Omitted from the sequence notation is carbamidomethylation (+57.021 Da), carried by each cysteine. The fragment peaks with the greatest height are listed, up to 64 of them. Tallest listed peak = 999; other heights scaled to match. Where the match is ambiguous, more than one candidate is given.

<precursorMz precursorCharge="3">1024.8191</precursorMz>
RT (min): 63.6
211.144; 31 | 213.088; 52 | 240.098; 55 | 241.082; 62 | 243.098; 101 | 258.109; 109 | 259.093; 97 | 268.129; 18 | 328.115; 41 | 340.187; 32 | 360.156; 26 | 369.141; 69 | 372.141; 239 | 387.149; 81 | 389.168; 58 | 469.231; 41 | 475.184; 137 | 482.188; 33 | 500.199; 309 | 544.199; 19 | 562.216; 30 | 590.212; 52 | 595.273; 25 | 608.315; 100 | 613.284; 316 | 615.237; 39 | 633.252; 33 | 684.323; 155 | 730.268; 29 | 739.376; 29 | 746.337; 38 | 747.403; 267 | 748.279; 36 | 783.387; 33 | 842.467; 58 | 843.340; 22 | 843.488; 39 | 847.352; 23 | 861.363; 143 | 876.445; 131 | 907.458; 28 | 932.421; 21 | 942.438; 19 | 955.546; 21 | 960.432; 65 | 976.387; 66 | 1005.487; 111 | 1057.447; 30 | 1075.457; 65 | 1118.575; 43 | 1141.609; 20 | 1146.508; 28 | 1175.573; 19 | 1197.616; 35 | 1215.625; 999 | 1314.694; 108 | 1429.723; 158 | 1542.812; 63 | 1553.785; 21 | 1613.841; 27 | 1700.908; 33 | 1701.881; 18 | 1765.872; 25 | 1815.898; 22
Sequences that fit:
* [+42.0106]-AEEQIAVDPDFDSALDVPLEEPSTSSLR (prob. 99%)
Mods: acetylation on the N-terminus
Elemental formula: C132H206N32O52
Theoretical neutral mass: 3071.4459 Da
Error: -3.4 ppm
Backbone bonds with an ion: 16 of 27
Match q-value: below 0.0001
Source protein: Methyltransferase (FUG_LOCUS211505, A0A2H3HCI9)
Location: 2-29
Organism: Gibberella zeae
Order not shown by the fragments: A1-E2, D8-F11, D12-S13, P22-R28
Assignments:
211.144 internal-PL
213.088 internal-DP
240.098 internal-EQ-H2O
241.082 internal-EE-H2O
243.098 b2
258.109 internal-EQ
259.093 internal-EE
328.115 internal-DPD
340.187 internal-PLE
360.156 internal-PDF
369.141 internal-EEQ-H2O
372.141 b3
387.149 internal-EEQ
469.231 internal-PLEE
475.184 internal-DPDF
482.188 b4-H2O
500.199 b4
562.216 internal-PDFDS
595.273 b5-H2O
608.315 y11++
613.284 b5
633.252 internal-PDFDSA
684.323 b6
747.403 y7
783.387 b7
876.445 y8
1005.487 y9
1118.575 y10
1197.616 y11-H2O
1215.625 y11
1314.694 y12
1429.723 y13
1542.812 y14
1613.841 y15
1815.898 y17

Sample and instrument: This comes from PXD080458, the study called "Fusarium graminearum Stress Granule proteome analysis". Biological source: Fusarium graminearum. Sample details: extract: stress granule-enriched fraction. Digestion protease: trypsin. Mass spectrometer used: Q Exactive.